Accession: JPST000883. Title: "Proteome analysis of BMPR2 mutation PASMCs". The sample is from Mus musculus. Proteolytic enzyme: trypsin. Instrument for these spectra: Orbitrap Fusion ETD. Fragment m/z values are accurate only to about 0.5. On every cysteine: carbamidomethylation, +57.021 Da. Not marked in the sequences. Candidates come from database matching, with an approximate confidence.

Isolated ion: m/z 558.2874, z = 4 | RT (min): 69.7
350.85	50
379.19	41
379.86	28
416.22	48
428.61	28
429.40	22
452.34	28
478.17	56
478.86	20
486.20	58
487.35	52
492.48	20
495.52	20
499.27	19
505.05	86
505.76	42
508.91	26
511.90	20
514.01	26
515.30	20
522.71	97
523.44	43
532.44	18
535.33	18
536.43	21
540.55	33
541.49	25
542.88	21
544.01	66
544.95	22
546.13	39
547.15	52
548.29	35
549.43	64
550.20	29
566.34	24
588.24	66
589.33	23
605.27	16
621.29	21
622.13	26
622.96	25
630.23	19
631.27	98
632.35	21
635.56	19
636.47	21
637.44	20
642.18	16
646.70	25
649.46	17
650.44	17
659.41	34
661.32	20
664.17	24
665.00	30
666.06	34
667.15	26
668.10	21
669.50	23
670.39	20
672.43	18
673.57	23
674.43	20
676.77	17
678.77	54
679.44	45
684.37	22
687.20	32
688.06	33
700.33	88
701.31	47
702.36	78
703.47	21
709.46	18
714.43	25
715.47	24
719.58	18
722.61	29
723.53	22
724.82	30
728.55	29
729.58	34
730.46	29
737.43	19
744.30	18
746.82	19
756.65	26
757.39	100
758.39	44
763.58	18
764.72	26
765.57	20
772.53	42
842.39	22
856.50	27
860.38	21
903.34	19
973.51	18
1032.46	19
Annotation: 700.33 (y6) | 757.39 (y7) | 856.50 (y8) | 772.53 (y15^2+) | 588.24 (b6) | 687.20 (b7) | 903.34 (b9) | 631.27 (b13^2+) | 688.06 (b14^2+) | 737.43 (b15^2+) | 589.33 (b6 M+1) | 701.31 (y6 M+1) | 758.39 (y7 M+1)
Proposed peptides:
* GGCEAIVDTGTSLLVGPVEEVK, probable, 90%
PTMs: only the fixed ones; Backbone bonds with an ion: 7 of 21; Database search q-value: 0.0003; Neutral mass: 2229.120 Da; Order taken from the database: G1-I6, D8-T9, G10-L13, P17-K22